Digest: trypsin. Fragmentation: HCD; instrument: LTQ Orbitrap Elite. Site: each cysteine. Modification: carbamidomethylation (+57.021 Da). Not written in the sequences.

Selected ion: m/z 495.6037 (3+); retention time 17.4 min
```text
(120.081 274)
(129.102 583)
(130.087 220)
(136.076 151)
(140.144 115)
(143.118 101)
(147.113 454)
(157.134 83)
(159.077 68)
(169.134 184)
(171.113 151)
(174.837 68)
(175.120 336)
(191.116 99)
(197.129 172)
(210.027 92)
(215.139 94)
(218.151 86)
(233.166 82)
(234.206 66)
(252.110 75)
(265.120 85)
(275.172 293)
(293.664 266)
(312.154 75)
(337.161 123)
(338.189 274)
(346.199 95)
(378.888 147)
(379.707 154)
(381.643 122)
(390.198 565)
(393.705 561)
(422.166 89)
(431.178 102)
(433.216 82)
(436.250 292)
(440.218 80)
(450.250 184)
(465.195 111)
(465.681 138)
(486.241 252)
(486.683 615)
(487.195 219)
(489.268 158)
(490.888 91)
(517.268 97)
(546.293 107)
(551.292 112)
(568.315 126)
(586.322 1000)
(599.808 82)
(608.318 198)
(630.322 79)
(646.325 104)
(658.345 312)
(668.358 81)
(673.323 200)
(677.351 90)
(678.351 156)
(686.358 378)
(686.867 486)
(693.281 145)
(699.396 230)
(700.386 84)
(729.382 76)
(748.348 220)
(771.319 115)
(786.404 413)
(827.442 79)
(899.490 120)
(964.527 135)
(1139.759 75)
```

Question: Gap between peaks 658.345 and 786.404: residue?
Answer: The difference is 128.059, which corresponds to glutamine (Q), residue mass 128.059.

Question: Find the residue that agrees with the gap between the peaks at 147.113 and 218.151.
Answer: The step is 71.038; alanine (A) has residue mass 71.037 and matches it.

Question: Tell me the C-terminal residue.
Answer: Residue: lysine (K).

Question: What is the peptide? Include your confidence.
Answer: LGVNHHQIPVN[Deamidated]GAK - confident, 99%

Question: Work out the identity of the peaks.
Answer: y1 147.113, y2 218.151, y3 275.172, y4 390.198, y5 489.268, y6 586.322, y6++ 293.664, y7 699.396, y9 964.527, y10++ 551.292, y11++ 608.318, y13++ 686.358, b2 171.113, b6 658.345, b7 786.404, b7++ 393.705, b8 899.490, b8++ 450.250, y1-H2O 129.102, y1-NH3 130.087, y11-NH3++ 599.808, a2 143.118, int(PV-CO) 169.134, int(PV) 197.129, int(NH) 252.110, int(PVN[Deamidated]) 312.154, int(PVN[Deamidated]GA) 440.218